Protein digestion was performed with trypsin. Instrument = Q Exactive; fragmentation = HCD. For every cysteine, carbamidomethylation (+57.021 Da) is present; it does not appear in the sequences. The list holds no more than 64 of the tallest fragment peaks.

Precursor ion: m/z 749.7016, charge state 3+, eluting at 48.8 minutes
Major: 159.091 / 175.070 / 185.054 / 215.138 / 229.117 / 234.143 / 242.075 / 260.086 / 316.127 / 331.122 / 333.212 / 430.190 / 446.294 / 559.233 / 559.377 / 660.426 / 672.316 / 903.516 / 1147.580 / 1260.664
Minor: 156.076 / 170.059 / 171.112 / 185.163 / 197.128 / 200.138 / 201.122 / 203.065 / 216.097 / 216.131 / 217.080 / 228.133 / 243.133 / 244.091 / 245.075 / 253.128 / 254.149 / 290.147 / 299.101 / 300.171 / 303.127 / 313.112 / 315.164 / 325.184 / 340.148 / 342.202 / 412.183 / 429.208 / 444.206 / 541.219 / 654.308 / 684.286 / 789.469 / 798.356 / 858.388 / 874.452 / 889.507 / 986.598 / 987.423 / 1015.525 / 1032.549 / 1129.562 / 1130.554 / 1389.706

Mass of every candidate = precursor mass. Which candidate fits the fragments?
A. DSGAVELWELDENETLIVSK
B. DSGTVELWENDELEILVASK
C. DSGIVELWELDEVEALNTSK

Select A (DSGAVELWELDENETLIVSK).

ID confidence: high
Fragment matches:
ion	m/z
y2	234.14
y3	333.21
y4	446.29
y5	559.38
y6	660.43
y7	789.47
y8	903.52
y9	1032.55
y10	1147.58
y11	1260.66
y12	1389.71
b2	203.07
b3	260.09
b4	331.12
b5	430.19
b6	559.23
b7	672.32
b8	858.39
y2-H2O	216.13
y4-NH3²⁺	215.14
y9-NH3	1015.53
y10-H2O	1129.56
y10-NH3	1130.55
b2-H2O	185.05
b3-H2O	242.08
b4-H2O	313.11
b5-H2O	412.18
b6-H2O	541.22
b7-H2O	654.31
a2	175.07
a4	303.13
internal AV	171.11
internal VE-CO	201.12
internal SGA	216.10
internal DE-CO	217.08
internal GAV	228.13
internal VE	229.12
internal EL	243.13
internal EN	244.09
internal DE	245.08
internal LW	300.17
internal SGAV	315.16
internal WE	316.13
internal VEL	342.20
internal ELW	429.21
imm. W	159.09